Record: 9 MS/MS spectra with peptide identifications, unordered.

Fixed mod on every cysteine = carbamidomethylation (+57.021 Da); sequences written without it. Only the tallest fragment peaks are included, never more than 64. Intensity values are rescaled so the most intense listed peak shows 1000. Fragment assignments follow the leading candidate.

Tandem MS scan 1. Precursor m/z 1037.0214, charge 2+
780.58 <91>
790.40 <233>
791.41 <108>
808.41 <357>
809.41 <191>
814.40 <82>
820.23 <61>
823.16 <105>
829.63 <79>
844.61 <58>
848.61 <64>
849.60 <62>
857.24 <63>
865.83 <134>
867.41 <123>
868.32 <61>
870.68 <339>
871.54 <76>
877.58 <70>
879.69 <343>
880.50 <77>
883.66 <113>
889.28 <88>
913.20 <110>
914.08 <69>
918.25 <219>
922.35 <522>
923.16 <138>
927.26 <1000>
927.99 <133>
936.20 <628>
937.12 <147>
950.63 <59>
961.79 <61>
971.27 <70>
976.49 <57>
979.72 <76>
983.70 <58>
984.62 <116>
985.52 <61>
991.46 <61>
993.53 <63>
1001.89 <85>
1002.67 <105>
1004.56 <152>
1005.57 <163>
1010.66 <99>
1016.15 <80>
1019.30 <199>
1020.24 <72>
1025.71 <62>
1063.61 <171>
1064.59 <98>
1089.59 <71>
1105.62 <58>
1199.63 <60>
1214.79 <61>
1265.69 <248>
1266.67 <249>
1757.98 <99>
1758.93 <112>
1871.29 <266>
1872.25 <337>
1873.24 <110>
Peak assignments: 790.40 b7-H2O, 791.41 b7-H2O 13C, 808.41 b7, 809.41 b7 13C, 823.16 b15^2+, 867.41 y8, 868.32 y8 13C, 870.68 b16-H2O^2+, 877.58 a8, 879.69 b16^2+, 918.25 y17-H2O^2+, 927.26 y17^2+, 936.20 b17^2+, 950.63 y9-H2O, 976.49 a9, 984.62 b18^2+, 1004.56 b9, 1105.62 b10, 1265.69 y12, 1757.98 b16, 1758.93 b16 13C
Peptide: GYYSHSIPVTTFSGFLLPS - very strong, 99%

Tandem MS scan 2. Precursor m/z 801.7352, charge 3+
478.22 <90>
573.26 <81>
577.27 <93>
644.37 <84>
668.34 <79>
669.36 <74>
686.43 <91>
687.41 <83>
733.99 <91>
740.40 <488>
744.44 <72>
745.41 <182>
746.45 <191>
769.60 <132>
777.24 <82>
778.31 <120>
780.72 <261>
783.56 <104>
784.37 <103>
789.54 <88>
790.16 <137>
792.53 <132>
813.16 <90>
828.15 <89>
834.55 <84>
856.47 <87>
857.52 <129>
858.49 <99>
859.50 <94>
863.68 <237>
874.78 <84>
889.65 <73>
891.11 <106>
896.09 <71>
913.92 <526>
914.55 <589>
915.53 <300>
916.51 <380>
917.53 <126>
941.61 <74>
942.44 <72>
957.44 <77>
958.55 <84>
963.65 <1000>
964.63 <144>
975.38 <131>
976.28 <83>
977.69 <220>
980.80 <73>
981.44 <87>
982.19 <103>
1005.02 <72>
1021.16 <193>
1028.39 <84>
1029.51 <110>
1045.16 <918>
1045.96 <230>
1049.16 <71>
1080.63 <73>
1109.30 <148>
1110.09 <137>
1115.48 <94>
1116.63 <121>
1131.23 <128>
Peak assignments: 478.22 b5, 577.27 b6, 769.60 y15^2+, 813.16 y16^2+, 863.68 y17^2+, 913.92 y18^2+, 963.65 y19^2+, 1045.16 y20^2+, 1080.63 y21^2+, 1109.30 y22^2+
Peptide: DAGAYVTTSESMLLALVGGASHPR - strong, 90%

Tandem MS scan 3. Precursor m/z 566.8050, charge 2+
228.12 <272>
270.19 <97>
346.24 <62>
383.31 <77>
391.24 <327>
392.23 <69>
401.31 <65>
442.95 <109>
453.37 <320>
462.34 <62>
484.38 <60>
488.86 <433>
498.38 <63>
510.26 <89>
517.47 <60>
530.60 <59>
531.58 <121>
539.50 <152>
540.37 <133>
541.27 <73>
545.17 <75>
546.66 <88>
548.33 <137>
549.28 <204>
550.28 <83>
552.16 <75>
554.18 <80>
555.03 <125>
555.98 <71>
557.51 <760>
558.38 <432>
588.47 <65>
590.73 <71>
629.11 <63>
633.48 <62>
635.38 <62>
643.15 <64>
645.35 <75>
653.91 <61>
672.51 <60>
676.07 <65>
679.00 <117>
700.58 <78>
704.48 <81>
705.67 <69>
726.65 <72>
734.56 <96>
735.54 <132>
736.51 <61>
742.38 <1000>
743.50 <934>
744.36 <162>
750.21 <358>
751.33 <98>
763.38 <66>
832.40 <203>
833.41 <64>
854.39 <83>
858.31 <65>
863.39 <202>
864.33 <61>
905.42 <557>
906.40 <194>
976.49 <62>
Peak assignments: 228.12 b2, 270.19 y2-H2O, 383.31 y3-H2O, 391.24 b3, 392.23 b3 13C, 401.31 y3, 453.37 y7^2+, 498.38 y4-H2O, 510.26 y8^2+, 557.51 precursor-H2O^2+, 645.35 y5, 742.38 y6, 905.42 y7, 906.40 y7 13C
Peptide: INYPEDLIR - very strong, 98%

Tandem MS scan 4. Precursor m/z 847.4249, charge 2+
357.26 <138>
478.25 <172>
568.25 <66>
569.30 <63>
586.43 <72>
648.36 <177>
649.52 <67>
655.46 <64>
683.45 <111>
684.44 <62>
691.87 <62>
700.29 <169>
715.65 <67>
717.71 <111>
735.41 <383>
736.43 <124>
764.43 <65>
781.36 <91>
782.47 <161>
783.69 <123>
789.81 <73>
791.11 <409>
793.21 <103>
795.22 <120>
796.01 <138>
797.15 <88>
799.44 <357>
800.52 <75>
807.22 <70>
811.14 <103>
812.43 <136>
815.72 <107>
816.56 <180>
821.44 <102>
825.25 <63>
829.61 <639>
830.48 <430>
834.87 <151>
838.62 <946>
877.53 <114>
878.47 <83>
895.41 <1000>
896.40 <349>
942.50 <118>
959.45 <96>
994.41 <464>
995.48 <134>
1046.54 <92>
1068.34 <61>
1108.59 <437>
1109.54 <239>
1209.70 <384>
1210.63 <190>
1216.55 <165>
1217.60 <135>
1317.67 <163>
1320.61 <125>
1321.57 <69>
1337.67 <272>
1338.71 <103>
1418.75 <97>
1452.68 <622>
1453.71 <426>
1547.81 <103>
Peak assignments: 357.26 b3, 478.25 y4, 568.25 b5-H2O, 586.43 b5, 648.36 y6, 649.52 y6 13C, 683.45 b6-NH3, 684.44 b6-NH3 13C, 700.29 b6, 735.41 y7, 736.43 y7 13C, 781.36 b7-H2O, 791.11 y14^2+, 799.44 b7, 800.52 b7 13C, 838.62 precursor-H2O^2+, 895.41 y8, 896.40 y8 13C, 942.50 b8-NH3, 959.45 b8, 994.41 y9, 995.48 y9 13C, 1046.54 b9, 1108.59 y10, 1109.54 y10 13C, 1209.70 y11, 1210.63 y11 13C, 1216.55 b11, 1217.60 b11 13C, 1317.67 b12, 1320.61 y12-NH3, 1321.57 y12-NH3 13C, 1337.67 y12, 1338.71 y12 13C, 1418.75 b13, 1452.68 y13, 1453.71 y13 13C, 1547.81 b14
Peptide: LKDQTNVCSGLTTEK - very strong, 99%

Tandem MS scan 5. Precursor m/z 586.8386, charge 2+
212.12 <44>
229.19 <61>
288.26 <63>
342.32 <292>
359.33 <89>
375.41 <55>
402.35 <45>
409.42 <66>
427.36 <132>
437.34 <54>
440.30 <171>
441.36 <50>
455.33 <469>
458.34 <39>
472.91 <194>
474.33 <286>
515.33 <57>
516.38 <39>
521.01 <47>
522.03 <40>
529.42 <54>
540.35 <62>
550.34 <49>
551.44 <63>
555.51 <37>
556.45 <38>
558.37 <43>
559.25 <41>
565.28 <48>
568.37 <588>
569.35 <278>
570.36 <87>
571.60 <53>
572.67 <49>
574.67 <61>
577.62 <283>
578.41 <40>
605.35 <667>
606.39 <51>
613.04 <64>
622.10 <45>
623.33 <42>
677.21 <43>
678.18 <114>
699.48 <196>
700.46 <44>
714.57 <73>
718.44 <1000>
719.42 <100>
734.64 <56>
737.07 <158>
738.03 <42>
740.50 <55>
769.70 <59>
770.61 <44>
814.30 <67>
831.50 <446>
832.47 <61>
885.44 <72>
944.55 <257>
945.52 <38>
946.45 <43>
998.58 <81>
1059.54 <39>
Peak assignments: 229.19 b2, 288.26 y2, 342.32 b3, 359.33 y3, 427.36 a4, 437.34 b4-H2O, 455.33 b4, 472.91 y8^2+, 474.33 y4, 550.34 b5-H2O, 568.37 b5, 569.35 b5 13C, 605.35 y5, 606.39 y5 13C, 699.48 b6, 718.44 y6, 719.42 y6 13C, 831.50 y7, 832.47 y7 13C, 885.44 b8, 944.55 y8, 945.52 y8 13C, 998.58 b9, 1059.54 y9
Peptide: IDIIIMDALR - very strong, 99%

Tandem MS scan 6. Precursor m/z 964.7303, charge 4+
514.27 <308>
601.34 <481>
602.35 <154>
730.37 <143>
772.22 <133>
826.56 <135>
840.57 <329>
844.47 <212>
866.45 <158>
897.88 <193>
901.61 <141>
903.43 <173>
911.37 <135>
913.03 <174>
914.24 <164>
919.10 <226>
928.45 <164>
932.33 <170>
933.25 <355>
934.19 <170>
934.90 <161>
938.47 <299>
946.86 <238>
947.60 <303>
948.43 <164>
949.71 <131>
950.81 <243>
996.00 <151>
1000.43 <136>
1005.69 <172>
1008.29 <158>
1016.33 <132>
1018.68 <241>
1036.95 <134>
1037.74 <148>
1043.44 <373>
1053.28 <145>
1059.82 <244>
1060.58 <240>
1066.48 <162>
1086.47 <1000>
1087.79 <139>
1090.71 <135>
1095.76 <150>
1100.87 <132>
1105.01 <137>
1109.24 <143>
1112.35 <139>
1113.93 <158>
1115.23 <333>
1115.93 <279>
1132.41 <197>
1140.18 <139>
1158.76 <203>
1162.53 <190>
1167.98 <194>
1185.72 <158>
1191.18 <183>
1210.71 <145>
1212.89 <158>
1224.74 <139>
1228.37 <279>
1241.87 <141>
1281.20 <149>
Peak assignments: 514.27 y4, 601.34 y5, 602.35 y5 13C, 730.37 y6, 840.57 b16^2+, 1018.68 b20^2+, 1115.23 b31^3+, 1132.41 b22^2+, 1224.74 y22^2+
Peptide: LLVAHEATHTMGFAAEIAATVQSECFLNLESPIER - strong, 90%

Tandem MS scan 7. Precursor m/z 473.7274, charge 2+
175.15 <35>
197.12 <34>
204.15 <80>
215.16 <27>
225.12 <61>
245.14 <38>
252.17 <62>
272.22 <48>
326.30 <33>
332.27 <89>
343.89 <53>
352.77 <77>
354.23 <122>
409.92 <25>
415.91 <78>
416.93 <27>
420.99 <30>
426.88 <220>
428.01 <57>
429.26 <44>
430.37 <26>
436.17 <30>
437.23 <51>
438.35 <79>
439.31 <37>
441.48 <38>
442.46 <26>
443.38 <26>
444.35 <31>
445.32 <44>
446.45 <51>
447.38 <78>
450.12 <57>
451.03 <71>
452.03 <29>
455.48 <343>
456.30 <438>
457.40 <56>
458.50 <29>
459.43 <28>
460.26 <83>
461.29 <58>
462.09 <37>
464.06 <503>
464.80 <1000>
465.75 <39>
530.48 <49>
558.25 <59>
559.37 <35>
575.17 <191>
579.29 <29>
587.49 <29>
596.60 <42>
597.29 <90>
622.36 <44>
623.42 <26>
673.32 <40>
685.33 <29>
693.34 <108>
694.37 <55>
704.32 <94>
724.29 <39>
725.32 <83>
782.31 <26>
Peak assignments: 204.15 y2, 215.16 a2, 225.12 b2-H2O, 332.27 y3, 354.23 b3-H2O, 460.26 y4, 464.80 precursor-H2O^2+, 558.25 y5-NH3, 575.17 y5, 597.29 b5-H2O, 704.32 y6, 725.32 b6-H2O, 782.31 b7-H2O
Peptide: ELEDQQGK - very strong, 99%

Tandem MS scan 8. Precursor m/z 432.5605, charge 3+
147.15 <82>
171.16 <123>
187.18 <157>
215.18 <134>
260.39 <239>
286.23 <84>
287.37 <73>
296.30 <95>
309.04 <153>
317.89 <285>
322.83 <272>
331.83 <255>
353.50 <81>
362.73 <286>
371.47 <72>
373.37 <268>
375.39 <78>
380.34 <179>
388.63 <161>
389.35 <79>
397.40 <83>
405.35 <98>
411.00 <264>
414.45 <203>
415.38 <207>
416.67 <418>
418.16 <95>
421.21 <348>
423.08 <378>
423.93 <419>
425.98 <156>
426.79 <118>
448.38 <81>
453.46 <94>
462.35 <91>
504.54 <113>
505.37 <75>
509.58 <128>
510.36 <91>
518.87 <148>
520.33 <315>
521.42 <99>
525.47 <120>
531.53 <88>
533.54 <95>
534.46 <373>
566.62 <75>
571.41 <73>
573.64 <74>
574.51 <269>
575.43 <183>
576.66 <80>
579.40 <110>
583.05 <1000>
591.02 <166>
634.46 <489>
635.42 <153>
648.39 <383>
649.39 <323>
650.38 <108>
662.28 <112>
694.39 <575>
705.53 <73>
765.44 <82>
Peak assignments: 147.15 y1, 260.39 y2 or b2, 296.30 b5^2+, 317.89 y5^2+, 331.83 b6^2+, 353.50 y6^2+, 373.37 y3, 375.39 b3, 462.35 b8^2+, 518.87 y9^2+ or b9^2+, 520.33 y4, 521.42 y4 13C, 583.05 y10^2+, 634.46 y5, 635.42 y5 13C, 662.28 b6, 705.53 y6
Peptide: MKDESANFLIK - very strong, 99%

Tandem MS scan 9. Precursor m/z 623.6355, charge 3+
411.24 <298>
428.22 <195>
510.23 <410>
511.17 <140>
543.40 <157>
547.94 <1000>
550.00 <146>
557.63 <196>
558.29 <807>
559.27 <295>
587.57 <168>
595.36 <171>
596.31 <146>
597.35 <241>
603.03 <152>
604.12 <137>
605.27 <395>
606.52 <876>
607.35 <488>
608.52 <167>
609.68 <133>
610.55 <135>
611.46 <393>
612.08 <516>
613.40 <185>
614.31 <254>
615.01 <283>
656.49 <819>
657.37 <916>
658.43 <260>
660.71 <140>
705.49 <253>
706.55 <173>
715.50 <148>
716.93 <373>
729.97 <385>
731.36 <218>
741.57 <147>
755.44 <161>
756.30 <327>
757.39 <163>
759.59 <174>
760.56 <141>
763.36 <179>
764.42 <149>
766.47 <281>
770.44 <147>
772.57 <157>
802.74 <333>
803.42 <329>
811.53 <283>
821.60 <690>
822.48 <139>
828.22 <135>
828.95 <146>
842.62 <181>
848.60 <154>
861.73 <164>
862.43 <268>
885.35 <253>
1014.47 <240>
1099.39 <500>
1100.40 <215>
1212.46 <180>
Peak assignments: 411.24 y3, 428.22 b7^2+, 557.63 y9^2+, 558.29 y4, 559.27 y4 13C, 606.52 b10^2+, 656.49 b11^2+, 657.37 y5, 658.43 y5 13C, 729.97 b12^2+, 756.30 b6, 757.39 b6 13C, 770.44 y6, 802.74 y13^2+ or b13-H2O^2+, 811.53 b13^2+, 1014.47 y8, 1099.39 b9, 1100.40 b9 13C, 1212.46 b10
Peptide: TYFTNEVEDLVFYTK - very strong, 99%

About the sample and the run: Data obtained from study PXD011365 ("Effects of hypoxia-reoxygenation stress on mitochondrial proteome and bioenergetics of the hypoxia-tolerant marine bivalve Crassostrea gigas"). Sample species: Magallana gigas. Digestion of the proteins employed trypsin. Expect fragment mass errors of up to 0.5 m/z.